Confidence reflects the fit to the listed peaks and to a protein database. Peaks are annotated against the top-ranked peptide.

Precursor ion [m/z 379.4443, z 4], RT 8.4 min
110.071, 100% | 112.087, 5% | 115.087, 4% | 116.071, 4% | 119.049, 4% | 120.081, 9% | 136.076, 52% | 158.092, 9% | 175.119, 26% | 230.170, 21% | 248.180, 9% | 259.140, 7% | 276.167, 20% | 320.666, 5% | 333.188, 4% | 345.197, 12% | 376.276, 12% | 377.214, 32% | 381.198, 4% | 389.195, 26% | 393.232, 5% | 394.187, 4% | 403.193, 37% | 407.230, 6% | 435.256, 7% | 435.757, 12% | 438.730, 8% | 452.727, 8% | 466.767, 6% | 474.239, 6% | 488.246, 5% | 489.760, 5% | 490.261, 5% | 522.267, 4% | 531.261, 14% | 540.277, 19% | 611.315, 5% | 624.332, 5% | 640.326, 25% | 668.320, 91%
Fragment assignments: 175.119 = y1 | 276.167 = y2 | 377.214 = y3 | 540.277 = y4 | 611.315 = y5 | 345.197 = b1 | 474.239 = b2 | 531.261 = b3 | 668.320 = b4 | 403.193 = b5++ | 452.727 = b6++ | 488.246 = b7++ | 158.092 = y1-NH3 | 259.140 = y2-NH3 | 522.267 = y4-H2O | 394.187 = b5-H2O++ | 640.326 = a4 | 110.071 = immonium H | 112.087 = immonium R-NH3 | 136.076 = immonium Y | 230.170 = intact tag
Possible identities:
1. [TMT6plex]-DEGHHVAYTTR [0.99]
Modified residues: a TMT 6/10/11-plex tag on the N-terminus | Molecular formula: C62[13C]4H100N19[15N]O21 | Monoisotopic mass: 1513.7476 Da | Precursor error: +0.3 ppm | Intensity explained: 78% | Backbone bonds with an ion: 10 of 10 | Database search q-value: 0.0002 | Neutral mass: 1513.748 Da | Residues the ladder does not order: none

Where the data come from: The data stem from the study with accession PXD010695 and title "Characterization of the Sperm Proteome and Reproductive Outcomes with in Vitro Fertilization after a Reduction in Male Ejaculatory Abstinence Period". The biological material was derived from Homo sapiens. The sample: material: sperm from semen; clinical group: normal. Proteins were subjected to digestion with trypsin. Peptides were fragmented with HCD and the spectra were recorded on Orbitrap Fusion.